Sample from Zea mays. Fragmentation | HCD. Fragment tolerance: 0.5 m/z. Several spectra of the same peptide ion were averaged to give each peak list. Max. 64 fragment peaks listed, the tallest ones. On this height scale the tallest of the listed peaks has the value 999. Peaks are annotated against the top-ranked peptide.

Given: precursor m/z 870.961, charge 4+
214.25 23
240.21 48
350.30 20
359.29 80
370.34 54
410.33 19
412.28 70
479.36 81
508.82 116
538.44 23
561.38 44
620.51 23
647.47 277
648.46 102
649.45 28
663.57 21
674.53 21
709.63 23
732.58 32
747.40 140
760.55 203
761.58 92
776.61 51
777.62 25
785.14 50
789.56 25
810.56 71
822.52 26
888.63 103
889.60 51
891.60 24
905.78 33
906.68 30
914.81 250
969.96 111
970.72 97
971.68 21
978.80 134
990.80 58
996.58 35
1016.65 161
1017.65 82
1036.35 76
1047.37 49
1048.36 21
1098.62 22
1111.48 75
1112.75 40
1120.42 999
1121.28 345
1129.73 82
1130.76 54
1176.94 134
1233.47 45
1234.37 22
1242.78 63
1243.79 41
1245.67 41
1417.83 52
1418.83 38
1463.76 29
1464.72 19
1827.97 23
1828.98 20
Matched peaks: 663.57 y5, 776.61 y6, 891.60 y7, 709.63 y12++, 1827.97 y16, 914.81 y16++, 978.80 y17++, 1036.35 y18++, 1120.42 y20++, 747.40 y20+++, 1176.94 y21++, 1233.47 y22++, 822.52 y22+++, 350.30 b3, 479.36 b4, 240.21 b4++, 647.47 b6, 760.55 b7, 888.63 b8, 1016.65 b9, 508.82 b9++, 1129.73 b10, 1242.78 b11, 370.34 y3-H2O, 1112.75 b10-NH3, 732.58 a7, 648.46 b6 isotope, 761.58 b7 isotope, 777.62 y6 isotope, 889.60 b8 isotope, 1017.65 b9 isotope, 1130.76 b10 isotope, 1243.79 b11 isotope, 1828.98 y16 isotope
Assignment: HIVEPALQQLLPADQPGQQPASRDDLFQQLK [near certain]
Monoisotopic mass: 3479.8161 Da | Intensity explained: 70%